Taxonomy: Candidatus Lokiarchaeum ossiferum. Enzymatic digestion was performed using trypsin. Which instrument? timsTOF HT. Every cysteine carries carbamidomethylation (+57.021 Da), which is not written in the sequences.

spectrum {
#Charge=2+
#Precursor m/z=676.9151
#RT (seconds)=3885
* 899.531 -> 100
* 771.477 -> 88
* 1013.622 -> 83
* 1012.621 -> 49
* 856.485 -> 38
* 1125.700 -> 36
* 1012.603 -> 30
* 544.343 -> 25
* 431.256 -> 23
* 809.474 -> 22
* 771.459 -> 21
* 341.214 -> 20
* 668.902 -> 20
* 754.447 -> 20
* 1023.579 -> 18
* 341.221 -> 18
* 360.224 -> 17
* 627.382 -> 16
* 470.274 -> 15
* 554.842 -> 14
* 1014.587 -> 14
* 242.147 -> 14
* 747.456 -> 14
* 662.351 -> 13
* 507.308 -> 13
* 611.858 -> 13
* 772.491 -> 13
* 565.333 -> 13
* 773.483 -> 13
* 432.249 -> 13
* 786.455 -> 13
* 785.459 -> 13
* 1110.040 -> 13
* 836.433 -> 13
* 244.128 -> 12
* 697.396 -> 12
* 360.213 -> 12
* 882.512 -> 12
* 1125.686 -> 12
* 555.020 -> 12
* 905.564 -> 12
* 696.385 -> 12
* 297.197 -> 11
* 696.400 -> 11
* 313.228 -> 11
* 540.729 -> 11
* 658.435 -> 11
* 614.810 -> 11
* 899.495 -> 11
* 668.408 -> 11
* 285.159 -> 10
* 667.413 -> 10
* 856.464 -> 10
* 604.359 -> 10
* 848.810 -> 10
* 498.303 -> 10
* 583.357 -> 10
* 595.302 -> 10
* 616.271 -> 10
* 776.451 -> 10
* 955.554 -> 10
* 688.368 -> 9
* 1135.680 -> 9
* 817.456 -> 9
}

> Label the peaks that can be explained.
313.228 (a3), 341.221 (b3), 360.224 (y3), 431.256 (y4), 498.303 (y9-NH3^2+), 544.343 (y5), 554.842 (y10-NH3^2+), 565.333 (b5-NH3), 611.858 (y11-NH3^2+), 668.408 (parent-NH3^2+), 696.400 (b6), 754.447 (y7-NH3), 771.477 (y7), 809.474 (b7), 882.512 (y8-NH3), 899.531 (y8), 1012.621 (y9), 1125.700 (y10)

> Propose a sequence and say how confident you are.
* LNILQNLIANVK	0.99

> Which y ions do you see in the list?
y3, y4, y5, y7, y8, y9 and y10.

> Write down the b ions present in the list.
b3, b6 and b7.